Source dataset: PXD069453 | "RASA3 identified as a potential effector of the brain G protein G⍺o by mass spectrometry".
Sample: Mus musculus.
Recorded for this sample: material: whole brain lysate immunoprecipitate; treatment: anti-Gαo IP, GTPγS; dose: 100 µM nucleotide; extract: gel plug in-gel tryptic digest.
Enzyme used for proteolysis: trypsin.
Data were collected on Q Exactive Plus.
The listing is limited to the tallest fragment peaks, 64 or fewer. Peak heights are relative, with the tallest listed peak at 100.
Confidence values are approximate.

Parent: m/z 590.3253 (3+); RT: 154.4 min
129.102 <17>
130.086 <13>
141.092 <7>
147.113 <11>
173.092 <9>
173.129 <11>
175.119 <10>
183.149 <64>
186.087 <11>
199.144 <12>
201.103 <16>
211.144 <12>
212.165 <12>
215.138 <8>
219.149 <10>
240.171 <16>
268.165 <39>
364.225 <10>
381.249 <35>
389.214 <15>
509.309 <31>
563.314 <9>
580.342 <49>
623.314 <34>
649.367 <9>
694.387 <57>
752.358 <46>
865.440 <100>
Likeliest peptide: [Delta:H(2)C(2)]-QLLQANPILESFGNAK (0.90)
PTMs: an acetaldehyde adduct on the N-terminus
Monoisotopic mass: 1767.9519 Da
Intensity explained: 85%
Backbone bonds with an ion: 10 of 15
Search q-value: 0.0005
Organism: Mus musculus
Measured neutral mass: 1767.954 Da
Order not shown by the fragments: Q1-L2, P7-I8, S11-F12, G13-A15
Annotation:
865.44 y8
183.15 PI-CO internal
694.39 b6
580.34 b5
752.36 y7
268.17 b2
381.25 b3
623.31 y6
509.31 b4
129.10 y1-H2O
240.17 a2
389.21 y4
130.09 y1-NH3
211.14 PI internal
147.11 y1
186.09 AN internal
364.23 b3-NH3
563.31 b5-NH3